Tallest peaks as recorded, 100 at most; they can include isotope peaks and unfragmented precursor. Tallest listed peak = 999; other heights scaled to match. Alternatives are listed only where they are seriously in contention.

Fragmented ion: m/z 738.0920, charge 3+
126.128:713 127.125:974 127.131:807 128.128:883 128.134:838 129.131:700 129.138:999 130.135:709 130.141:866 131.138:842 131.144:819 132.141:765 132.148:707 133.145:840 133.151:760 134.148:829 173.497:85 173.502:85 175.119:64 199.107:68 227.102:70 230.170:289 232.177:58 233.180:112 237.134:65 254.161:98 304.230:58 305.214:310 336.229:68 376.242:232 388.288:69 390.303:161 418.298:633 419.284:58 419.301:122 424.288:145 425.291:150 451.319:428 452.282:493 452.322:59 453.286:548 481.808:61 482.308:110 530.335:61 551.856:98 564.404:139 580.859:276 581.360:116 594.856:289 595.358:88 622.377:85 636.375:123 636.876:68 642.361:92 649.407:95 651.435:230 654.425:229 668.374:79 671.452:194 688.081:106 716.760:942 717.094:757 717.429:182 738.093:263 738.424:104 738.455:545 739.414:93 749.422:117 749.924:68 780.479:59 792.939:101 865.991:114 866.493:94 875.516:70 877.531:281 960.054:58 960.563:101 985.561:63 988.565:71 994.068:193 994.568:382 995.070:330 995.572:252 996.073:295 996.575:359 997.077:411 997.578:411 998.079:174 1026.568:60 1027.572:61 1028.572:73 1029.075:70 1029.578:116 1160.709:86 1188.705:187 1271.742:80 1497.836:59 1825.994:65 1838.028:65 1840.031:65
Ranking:
1. (+304.21)-LPRPPPPEM(+15.99)PESLK(+304.21): 99%
Modified residues: a TMTpro tag on the N-terminus, oxidation on M9 and a TMTpro tag on K14; Mass error: -1.8 ppm; Matched intensity: 70%; Protein match: Solute carrier family 25 member 3 (Slc25a3, P16036); Species: Rattus norvegicus; Precursor neutral mass: 2211.254 Da; Order not fixed by the main ion series: P2-R3
Peak labels: 451.319 (y1), 564.404 (y2), 651.435 (y3), 780.479 (y4), 877.531 (y5), 418.298 (b1), 671.452 (b3), 336.229 (b3++), 481.808 (b6++), 530.335 (b7++), 1188.705 (b8), 594.856 (b8++), 668.374 (b9++), 960.563 (y6-CH4SO), 654.425 (b3-NH3), 376.242 (b4-NH3++), 1271.742 (b9-CH4SO), 1497.836 (b11-CH4SO), 390.303 (a1), 1160.709 (a8), 716.760 (p-CH4SO+++), 738.093 (p+++), 305.214 (cleaved tag), 126.128 (reporter), 127.125 (reporter), 127.131 (reporter), 128.128 (reporter), 128.134 (reporter), 129.131 (reporter), 129.138 (reporter), 130.135 (reporter), 130.141 (reporter), 131.138 (reporter), 131.144 (reporter), 132.141 (reporter), 132.148 (reporter), 133.145 (reporter), 133.151 (reporter), 134.148 (reporter), 419.301 (b1 isotope), 452.322 (y1 isotope), 595.358 (b8++ isotope), 717.094 (p-CH4SO+++ isotope), 717.429 (p-CH4SO+++ 2nd isotope), 738.424 (p+++ isotope)

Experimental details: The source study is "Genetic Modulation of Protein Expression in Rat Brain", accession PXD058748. The material is from Rattus norvegicus. Conditions of this sample: material: whole brain. The digestion used trypsin. Fragment spectra were generated by HCD and measured on Orbitrap Fusion.